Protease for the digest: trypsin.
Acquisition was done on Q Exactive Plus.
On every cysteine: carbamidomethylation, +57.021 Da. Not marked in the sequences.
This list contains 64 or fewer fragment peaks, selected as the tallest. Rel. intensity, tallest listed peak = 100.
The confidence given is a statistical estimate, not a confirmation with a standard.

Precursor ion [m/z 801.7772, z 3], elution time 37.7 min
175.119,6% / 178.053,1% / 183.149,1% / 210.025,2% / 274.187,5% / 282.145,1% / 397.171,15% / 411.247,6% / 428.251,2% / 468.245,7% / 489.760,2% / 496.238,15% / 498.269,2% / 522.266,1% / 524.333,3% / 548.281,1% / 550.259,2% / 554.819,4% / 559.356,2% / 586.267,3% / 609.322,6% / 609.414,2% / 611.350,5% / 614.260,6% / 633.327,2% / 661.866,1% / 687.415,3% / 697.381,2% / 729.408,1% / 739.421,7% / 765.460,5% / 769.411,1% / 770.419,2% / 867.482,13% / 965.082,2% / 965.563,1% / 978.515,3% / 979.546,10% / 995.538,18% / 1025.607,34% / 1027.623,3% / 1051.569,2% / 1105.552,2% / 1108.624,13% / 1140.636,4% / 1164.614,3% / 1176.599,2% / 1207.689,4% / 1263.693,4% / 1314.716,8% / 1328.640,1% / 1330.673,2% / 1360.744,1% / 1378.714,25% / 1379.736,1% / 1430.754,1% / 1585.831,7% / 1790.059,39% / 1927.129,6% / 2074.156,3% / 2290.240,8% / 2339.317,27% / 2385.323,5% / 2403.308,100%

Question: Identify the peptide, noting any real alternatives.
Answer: ISEM(+15.99)HPALRLVDPQIQLAVTR (0.98)

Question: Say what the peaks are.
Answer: y1 at 175.12 | y5 at 559.36 | y6 at 687.42 | y9 at 1025.61 | y10 at 1140.64 | y16 at 1790.06 | y17 at 1927.13 | y18 at 2074.16 | y20 at 2290.24 | b5 at 614.26 | b10 at 1164.61 | b11 at 1263.69 | b12 at 1378.71 | y11-H2O^2 at 611.35 | b5-CH4SO at 550.26 | b12-CH4SO at 1314.72 | b14-H2O at 1585.83 | a5 at 586.27 | precursor at 2403.31